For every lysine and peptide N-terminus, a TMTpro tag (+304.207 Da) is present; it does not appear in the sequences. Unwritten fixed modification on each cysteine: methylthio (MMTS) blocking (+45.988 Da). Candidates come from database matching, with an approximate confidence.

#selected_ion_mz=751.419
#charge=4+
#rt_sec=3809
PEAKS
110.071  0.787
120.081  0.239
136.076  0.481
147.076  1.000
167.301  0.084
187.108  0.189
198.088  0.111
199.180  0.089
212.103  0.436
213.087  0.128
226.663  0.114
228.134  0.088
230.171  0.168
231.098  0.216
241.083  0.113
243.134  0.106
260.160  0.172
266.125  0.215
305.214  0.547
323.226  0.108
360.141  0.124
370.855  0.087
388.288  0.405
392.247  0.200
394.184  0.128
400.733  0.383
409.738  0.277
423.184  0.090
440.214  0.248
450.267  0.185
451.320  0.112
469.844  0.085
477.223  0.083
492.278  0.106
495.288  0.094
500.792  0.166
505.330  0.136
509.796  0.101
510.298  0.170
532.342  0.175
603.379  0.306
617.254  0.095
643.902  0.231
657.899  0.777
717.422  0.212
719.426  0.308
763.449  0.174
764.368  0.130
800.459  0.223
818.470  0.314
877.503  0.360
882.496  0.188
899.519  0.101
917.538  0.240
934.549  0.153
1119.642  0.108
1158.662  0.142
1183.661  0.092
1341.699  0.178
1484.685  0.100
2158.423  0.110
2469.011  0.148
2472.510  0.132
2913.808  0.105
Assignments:
y1: 147.076
y2: 260.160
b1: 392.247
b2: 505.330
b4: 719.426
b5: 882.496
b6++: 657.899
b8++: 763.449
b10++: 877.503
y2-NH3: 243.134
int. QQH: 394.184
int. PNLD: 440.214
imm. H: 110.071
imm. Y: 136.076
tag ion: 305.214
Plausible peptides:
* SIVDYKPNLDLLEQQHQLIQ (0.90)
Formula: C123[13C]14H222N30[15N]4O40; Calculated mass: 3001.6734 Da; Source protein: Alpha-actinin-4 (ACTN4, O43707); Precursor neutral mass: 3001.647 Da; Cleavage: one end was not made by the enzyme; Order not fixed by the main ion series: V3-D4, P7-N8, L9-D10, L11-L18

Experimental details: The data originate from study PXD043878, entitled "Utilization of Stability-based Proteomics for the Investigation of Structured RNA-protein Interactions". Sample from Homo sapiens. Sample conditions: strain: LNCaP; material: nuclear lysate. The digest was prepared with trypsin. Peptides were fragmented with HCD and the spectra were recorded on Orbitrap Exploris 480.